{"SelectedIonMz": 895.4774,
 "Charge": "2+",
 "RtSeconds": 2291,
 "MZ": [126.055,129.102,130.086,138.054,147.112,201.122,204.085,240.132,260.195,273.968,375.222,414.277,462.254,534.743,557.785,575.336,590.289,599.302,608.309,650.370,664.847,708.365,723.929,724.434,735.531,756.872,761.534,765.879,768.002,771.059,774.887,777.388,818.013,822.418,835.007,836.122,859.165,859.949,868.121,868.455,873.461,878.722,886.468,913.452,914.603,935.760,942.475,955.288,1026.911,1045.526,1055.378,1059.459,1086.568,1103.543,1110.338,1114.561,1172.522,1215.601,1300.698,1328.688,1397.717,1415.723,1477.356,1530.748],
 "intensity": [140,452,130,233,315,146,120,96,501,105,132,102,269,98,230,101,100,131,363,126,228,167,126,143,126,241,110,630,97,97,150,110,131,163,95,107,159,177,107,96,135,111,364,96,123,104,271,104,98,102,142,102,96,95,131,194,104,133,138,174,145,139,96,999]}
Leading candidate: LKHRDYETATLSDIK [confident]
Formula: C78H128N22O26
Precursor error: +1.8 ppm
Matched intensity: 63%
Bonds covered: 9 of 14
From protein: Alpha-actinin-4 (ACTN4, O43707)
Protein positions: 436-450
Taxon: Homo sapiens
Observed mass: 1788.940 Da
Order not shown by the fragments: L1-K2, H3-D5, Y6-E7, T8-A9
Marked peaks: 147.112 y1 | 260.195 y2 | 375.222 y3 | 462.254 y4 | 575.336 y5 | 774.887 y13^2 | 650.370 b5 | 942.475 b7 | 1114.561 b9 | 557.785 b9^2 | 1215.601 b10 | 608.309 b10^2 | 1328.688 b11 | 664.847 b11^2 | 1415.723 b12 | 708.365 b12^2 | 1530.748 b13 | 765.879 b13^2 | 822.418 b14^2 | 129.102 y1-18 | 130.086 y1-17 | 599.302 b10-18^2 | 1397.717 b12-18 | 756.872 b13-18^2 | 1086.568 a9 | 1300.698 a11 | 886.468 prec-18^2 | 201.122 int LS

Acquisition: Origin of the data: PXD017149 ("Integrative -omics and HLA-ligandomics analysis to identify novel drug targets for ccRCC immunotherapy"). The sample comes from Homo sapiens. HLA ligandomics of clear cell renal cell carcinoma tumors, paired non-tumor kidney tissue and benign tissues was used to find tumor-exclusive HLA-presented peptides. These were intersected with ccRCC-enriched pathway genes from transcriptomics to propose immunotherapy targets. Sample details: material: tumor tissue; clinical group: clear cell renal cell carcinoma; extract: HLA class II peptides (Tü39 and L243 immunoprecipitation). No protease was used to prepare these peptides. For these measurements the instrument was LTQ Orbitrap and fragmentation was done by HCD.